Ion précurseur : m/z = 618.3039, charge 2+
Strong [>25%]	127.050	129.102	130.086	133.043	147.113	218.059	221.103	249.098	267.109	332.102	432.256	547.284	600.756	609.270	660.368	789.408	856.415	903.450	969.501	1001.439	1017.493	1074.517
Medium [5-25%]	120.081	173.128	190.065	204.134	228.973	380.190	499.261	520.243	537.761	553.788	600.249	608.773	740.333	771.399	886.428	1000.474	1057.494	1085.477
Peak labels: y1 (147.113), y2 (204.134), y5 (499.261), y8 (856.415), y9 (969.501), y10++ (553.788), b2 (267.109), b3 (380.190), y1-H2O (129.102), y1-NH3 (130.086), b2-H2O (249.098)
Sequence: EHLDEITGHGK
ID confidence: 99%
Chemical formula: C52H82N16O19; Matched intensity: 29%; Bonds covered: 6 of 10; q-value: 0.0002; Neutral mass: 1234.593 Da; Residues whose order the peaks leave open: D4-I6, T7-H9

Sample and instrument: Conditions of this sample: organism: Metallosphaera javensis and Candidatus Micrarchaeota ARM-1; material: whole cells; treatment: co-culture with symbiont ARM-1. Protein digestion was performed with trypsin. MS2 spectra: HCD, acquired on Orbitrap Exploris 480.